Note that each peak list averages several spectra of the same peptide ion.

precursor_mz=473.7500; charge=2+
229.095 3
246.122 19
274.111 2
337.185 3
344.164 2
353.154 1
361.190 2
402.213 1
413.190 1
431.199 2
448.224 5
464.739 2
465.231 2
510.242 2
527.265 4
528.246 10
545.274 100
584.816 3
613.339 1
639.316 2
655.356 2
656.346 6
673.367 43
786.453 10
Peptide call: C[Carbamidomethyl]LKPSWR - 99%
Modifications: carbamidomethylation on C1 | Molecular formula: C42H67N13O10S | Intensity explained: 94% | Cleavages seen: 5 of 6 | Order not shown by the fragments: W6-R7
Fragment assignments:
229.095 3 none
246.122 19 a2+
274.111 2 b2+
337.185 3 y5++
344.164 2 y2-NH3+
353.154 1 none
361.190 2 y2+
402.213 1 b3+
413.190 1 none
431.199 2 y3-NH3+
448.224 5 y3+
464.739 2 precursor-H2O++
465.231 2 precursor-NH3++
510.242 2 none
527.265 4 y4-H2O+
528.246 10 y4-NH3+
545.274 100 y4+
584.816 3 none
613.339 1 none
639.316 2 none
655.356 2 y5-H2O+
656.346 6 y5-NH3+
673.367 43 y5+
786.453 10 y6+

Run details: organism=Zea mays. Fragment ions were generated by CID.